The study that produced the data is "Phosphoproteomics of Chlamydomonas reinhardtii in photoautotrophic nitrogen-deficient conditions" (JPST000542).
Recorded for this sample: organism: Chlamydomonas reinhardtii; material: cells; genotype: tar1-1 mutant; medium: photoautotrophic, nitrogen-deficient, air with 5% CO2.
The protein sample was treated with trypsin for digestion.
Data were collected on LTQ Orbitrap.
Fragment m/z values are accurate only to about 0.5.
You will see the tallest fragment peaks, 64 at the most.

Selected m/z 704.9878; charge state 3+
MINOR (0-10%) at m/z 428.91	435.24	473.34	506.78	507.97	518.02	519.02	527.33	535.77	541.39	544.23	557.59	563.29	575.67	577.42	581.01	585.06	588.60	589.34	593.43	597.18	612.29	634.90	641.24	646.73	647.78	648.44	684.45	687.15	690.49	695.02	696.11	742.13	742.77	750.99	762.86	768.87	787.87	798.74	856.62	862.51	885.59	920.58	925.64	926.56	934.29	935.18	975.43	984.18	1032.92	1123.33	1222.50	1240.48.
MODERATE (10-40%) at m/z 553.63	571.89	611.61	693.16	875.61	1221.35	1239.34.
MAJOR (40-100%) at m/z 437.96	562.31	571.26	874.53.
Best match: DGS(ph)SSHLDSDSAPSIFAIVK, 30% / DGSS(ph)SHLDSDSAPSIFAIVK, 25% / DGSSS(ph)HLDSDSAPSIFAIVK, 20% / DGSSSHLDS(ph)DSAPSIFAIVK, 15%
These differ only in where the modification sits.
Neutral mass: 2111.942 Da
Annotation (best match):
y8++	437.96
b11-H3PO4++	535.77
b10++	541.39
b12-H3PO4++	571.26
y5	577.42
b11++	585.06
b12-H2O++ or b12-NH3++	611.61
y6	690.49
b15++	768.87
y8	874.53
y8 isotope	875.61
b18-H3PO4++	885.59
b19-H3PO4++	935.18
b12-H2O	1221.35
b12-H2O isotope	1222.50
b12	1239.34
b12 isotope	1240.48